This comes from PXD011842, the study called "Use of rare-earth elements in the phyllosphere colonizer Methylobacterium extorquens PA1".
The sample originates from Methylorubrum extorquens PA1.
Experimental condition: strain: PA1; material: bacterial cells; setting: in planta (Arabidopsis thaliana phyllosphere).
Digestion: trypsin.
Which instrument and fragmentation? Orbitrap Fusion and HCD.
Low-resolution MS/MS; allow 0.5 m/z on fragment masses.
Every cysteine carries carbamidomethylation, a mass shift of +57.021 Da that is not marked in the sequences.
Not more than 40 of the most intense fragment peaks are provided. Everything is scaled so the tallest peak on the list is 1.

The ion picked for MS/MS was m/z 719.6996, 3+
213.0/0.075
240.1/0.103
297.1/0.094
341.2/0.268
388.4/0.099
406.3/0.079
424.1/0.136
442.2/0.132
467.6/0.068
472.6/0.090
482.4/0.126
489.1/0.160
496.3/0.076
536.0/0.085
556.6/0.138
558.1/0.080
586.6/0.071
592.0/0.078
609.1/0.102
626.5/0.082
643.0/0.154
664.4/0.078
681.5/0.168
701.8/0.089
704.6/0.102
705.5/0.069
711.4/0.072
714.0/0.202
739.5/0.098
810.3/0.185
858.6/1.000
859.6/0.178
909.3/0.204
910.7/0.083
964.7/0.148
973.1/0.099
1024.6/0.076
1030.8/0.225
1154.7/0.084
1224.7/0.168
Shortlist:
1) PDQTPASVHAETLALHAGWR: 99%
Formula: C95H145N29O29
Theoretical neutral mass: 2156.0763 Da
Error: +0.3 ppm
Intensity explained: 59%
Bonds covered: 10 of 19
Protein match: O-acetylhomoserine/O-acetylserine sulfhydrylase (Mchl_3654, B7KWB7)
Position in protein: 2-21
Organism: Methylorubrum extorquens
Observed mass: 2156.077 Da
Stretches of unproven order: P5-V8, A10-E11, T12-A14, A17-R20
Annotation: {"b2": 213.0, "b3": 341.2, "b4-H2O": 424.1, "b4": 442.2, "b9(2+)": 467.6, "y4": 489.1, "y5": 626.5, "y12(2+)": 681.5, "precursor-H2O(3+)": 714.0, "y6": 739.5, "y7 or y15(2+)": 810.3, "y16(2+)": 858.6, "y17(2+)": 909.3, "y18(2+)": 973.1, "y9": 1024.6, "y19(2+)": 1030.8, "y11": 1224.7}